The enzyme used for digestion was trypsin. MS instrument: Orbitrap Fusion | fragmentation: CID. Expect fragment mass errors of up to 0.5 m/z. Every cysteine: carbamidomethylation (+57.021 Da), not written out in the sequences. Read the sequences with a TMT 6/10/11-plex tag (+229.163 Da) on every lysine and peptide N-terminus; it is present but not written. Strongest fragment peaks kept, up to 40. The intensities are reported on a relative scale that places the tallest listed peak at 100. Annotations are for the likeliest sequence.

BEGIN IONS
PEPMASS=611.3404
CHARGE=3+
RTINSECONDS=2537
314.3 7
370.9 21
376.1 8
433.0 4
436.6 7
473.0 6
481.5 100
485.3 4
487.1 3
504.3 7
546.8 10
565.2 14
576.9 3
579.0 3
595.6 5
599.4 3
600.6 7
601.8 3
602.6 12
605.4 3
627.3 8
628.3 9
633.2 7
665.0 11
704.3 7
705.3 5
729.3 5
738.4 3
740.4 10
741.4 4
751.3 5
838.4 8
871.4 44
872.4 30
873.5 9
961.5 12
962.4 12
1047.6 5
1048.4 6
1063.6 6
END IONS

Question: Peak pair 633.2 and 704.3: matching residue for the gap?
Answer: Observed 71.1, residue mass 71.0, matched to alanine (A).

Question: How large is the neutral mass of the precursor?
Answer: Evaluating 3 × (m/z − 1.00728) gives 1830.999 Da.

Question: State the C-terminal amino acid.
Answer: K, that is, lysine.

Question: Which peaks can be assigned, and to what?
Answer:
  314.3 b3 2+
  370.9 b4 2+
  376.1 y1
  481.5 y6 2+
  504.3 y2
  546.8 y7 2+
  565.2 b7 2+
  599.4 a3
  627.3 b3
  633.2 y3
  665.0 b9 2+
  704.3 y4
  740.4 b4
  741.4 b4 iso1
  871.4 b5
  872.4 b5 iso1
  961.5 y6

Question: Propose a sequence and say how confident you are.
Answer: IFHLMPCAEQK, 0.99

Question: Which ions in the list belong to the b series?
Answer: b3, b4, b5, b7 and b9.

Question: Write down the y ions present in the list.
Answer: y1, y2, y3, y4, y6 and y7.

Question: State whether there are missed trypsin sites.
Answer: None.